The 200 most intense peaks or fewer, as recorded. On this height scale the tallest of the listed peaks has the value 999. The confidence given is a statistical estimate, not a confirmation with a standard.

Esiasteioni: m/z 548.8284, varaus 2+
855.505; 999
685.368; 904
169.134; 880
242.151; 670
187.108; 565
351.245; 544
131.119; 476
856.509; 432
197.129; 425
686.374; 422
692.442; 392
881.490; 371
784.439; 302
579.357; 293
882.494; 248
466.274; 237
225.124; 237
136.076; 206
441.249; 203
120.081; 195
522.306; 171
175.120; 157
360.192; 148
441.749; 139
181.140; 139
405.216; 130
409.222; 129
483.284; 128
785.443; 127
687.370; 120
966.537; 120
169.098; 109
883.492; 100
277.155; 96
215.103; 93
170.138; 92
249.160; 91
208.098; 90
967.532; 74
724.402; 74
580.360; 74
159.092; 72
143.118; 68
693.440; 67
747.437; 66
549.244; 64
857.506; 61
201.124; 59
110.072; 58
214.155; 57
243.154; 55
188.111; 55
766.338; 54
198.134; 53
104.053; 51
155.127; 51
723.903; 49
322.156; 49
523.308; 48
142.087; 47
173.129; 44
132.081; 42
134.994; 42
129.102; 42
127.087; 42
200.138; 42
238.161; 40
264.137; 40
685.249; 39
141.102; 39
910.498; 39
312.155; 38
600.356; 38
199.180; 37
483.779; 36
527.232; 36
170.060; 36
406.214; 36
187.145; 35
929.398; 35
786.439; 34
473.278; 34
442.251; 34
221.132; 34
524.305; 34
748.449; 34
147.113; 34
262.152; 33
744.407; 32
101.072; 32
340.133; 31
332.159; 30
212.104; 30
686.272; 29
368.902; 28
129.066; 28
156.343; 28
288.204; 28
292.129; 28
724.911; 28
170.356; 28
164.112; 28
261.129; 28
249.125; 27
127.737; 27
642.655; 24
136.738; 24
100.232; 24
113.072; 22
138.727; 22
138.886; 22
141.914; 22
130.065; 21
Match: LQYLIDLGR[Label:13C(6)]
How sure: firm
Competing matches: none
Chemical formula: C44[13C]6H83N13O14 | Precursor error: +3.5 ppm | Bonds covered: 7 of 8 | Species: Homo sapiens | Residues whose order the peaks leave open: L1-Q2
Annotated peaks:
* 181.140 = y1
* 238.161 = y2
* 351.245 = y3
* 466.274 = y4
* 579.357 = y5
* 692.442 = y6
* 855.505 = y7
* 242.151 = b2
* 405.216 = b3
* 164.112 = y1-NH3
* 221.132 = y2-NH3
* 966.537 = y8-NH3
* 483.284 = y8-H2O++
* 225.124 = b2-NH3
* 214.155 = a2
* 101.072 = imm Q
* 136.076 = imm Y
* 243.154 = b2 M+1
* 580.360 = y5 M+1
* 693.440 = y6 M+1
* 856.509 = y7 M+1
* 857.506 = y7 M+2
* 967.532 = y8-NH3 M+1

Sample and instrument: Taxonomy: Homo sapiens. Quantitative proteomic characterization of stomach (gastric) cancer cell lines using a SILAC-labelled reference proteome as an internal standard. Several gastric cancer cell lines (SNU-1, SNU-5, SNU-16, MKN-45, MKN-74) were analysed with replicates and peptide fractionation. The sample: strain: SNU-16; material: cells; health: stomach cancer; fraction: fraction 6. The peptides result from digestion with trypsin. Which instrument and fragmentation? Q Exactive and HCD.